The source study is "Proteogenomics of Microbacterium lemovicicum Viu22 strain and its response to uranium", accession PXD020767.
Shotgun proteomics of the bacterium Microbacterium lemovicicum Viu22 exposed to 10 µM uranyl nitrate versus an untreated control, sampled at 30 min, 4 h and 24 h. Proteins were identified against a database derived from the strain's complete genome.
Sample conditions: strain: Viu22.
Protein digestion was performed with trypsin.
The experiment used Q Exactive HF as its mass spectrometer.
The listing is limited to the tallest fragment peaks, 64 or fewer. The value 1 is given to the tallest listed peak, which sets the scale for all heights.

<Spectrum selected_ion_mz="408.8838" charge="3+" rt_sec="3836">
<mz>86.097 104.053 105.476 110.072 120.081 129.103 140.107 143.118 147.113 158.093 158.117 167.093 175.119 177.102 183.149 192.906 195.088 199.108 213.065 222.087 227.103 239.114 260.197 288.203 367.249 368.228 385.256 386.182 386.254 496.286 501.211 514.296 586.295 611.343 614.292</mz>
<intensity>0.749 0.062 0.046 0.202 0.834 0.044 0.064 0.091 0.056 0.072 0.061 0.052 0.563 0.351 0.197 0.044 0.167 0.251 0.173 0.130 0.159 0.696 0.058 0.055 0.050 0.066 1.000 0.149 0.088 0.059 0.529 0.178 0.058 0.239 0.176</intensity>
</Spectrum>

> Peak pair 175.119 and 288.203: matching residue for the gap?
For a gap of 113.084, the match is leucine or isoleucine (L/I), with residue mass 113.084.

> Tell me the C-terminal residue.
R (arginine).

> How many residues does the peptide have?
Number of residues: 10.

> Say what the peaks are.
  175.119 y1 +R
  288.203 y2 +I
  385.256 y3 +P
  514.296 y4 +E
  239.114 b2 +TH
  386.182 b3 +F
  501.211 b4 +D
  614.292 b5 +I
  158.093 y1-NH3
  368.228 y3-NH3
  496.286 y4-H2O
  586.295 a5
  199.108 int. PE-CO
  227.103 int. PE
  86.097 imm L/I
  110.072 imm H
  120.081 imm F

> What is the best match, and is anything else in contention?
* THFDIPEPIR, confident

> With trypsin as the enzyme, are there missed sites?
There are none.